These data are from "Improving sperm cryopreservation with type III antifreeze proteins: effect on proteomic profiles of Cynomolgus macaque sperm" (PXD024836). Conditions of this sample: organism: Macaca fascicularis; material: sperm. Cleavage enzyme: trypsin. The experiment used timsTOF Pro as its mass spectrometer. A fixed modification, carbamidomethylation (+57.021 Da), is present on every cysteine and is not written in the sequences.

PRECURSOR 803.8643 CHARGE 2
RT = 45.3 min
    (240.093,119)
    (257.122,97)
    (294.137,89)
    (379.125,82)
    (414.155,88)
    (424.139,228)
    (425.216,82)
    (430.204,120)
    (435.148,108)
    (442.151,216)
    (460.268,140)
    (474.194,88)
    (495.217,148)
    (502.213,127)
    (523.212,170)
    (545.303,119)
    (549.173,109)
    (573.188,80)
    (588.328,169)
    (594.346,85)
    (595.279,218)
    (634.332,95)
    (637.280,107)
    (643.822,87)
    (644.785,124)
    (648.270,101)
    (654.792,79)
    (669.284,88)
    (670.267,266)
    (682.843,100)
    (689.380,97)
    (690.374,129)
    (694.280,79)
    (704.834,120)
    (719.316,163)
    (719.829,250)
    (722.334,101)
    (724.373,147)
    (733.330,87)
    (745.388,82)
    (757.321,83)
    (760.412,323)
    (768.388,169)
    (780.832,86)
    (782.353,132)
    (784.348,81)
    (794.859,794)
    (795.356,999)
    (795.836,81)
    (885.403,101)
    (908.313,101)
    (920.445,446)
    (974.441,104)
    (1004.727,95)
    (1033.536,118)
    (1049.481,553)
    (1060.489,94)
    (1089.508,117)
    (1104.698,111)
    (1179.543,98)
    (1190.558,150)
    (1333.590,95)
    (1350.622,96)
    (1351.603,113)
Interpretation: QQDSVECATQALEK [0.99]
Modified residues: only the fixed ones; Cleavages seen: 7 of 13; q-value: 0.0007; Measured neutral mass: 1605.714 Da; Termini: one end was not made by the enzyme
Assigned peaks:
240.093  b2-NH3+
257.122  b2+
442.151  b4-NH3+
460.268  y4+
588.328  y5+
669.284  b6-H2O+
670.267  b6-NH3+
689.380  y6+
760.412  y7+
794.859  p-H2O++
795.356  p-NH3++
920.445  y8+
1049.481  y9+
1333.590  y12-NH3+
1350.622  y12+